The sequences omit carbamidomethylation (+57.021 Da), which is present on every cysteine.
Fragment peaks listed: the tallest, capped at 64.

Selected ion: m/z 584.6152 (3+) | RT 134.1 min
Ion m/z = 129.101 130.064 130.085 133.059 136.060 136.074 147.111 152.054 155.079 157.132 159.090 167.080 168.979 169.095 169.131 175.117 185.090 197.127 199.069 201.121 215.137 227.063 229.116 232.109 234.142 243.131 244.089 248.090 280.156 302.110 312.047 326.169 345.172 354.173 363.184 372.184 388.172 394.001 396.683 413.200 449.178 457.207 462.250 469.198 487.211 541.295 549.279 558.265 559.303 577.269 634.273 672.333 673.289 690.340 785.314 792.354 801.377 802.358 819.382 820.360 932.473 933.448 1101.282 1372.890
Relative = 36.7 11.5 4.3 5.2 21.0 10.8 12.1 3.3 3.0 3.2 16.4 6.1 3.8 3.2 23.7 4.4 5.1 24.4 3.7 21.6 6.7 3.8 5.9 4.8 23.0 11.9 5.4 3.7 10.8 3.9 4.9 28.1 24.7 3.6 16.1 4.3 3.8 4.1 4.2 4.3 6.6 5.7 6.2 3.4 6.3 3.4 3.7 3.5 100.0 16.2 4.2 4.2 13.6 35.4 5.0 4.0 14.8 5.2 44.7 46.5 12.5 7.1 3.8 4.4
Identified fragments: 147.111 y1 +K, 234.142 y2 +S, 363.184 y3 +E, 462.250 y4 +V, 559.303 y5 +P, 280.156 y5^2, 690.340 y6 +M, 819.382 y7 +E, 932.473 y8 +I, 244.089 b2 +DQ, 372.184 b3 +K, 487.211 b4 +D, 673.289 b5 +W, 820.360 b6 +F, 933.448 b7 +I, 129.101 y1-H2O, 130.085 y1-NH3, 345.172 y3-H2O, 541.295 y5-H2O, 672.333 y6-H2O, 801.377 y7-H2O, 227.063 b2-NH3, 354.173 b3-H2O, 469.198 b4-H2O, 792.354 a6, 169.131 internal-PV-CO, 197.127 internal-PV, 201.121 internal-VE-CO, 215.137 internal-IE-CO, 229.116 internal-VE, 243.131 internal-IE, 302.110 internal-DW, 326.169 internal-PVE, 413.200 internal-PVES, 449.178 internal-DWF, 457.207 internal-EMPV, 558.265 internal-QKDW, 577.269 internal-KDWF, 159.090 immonium W
Best hit: DQKDWFIEMPVESK
ID confidence: 0.99
Mods: none; Calculated mass: 1750.8236 Da; Precursor mass error: +0.1 ppm; Intensity explained: 82%; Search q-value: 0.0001; Protein match: Microtubule-associated protein 2 (Map2, P15146); Residues: 261-274; Protein's organism: Rattus norvegicus; Precursor neutral mass: 1750.824 Da

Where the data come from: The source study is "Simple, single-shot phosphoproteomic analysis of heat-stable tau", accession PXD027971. Species in the dataset: Macaca mulatta and Rattus norvegicus. Peptides were generated by digestion with trypsin. These spectra were measured on Q Exactive.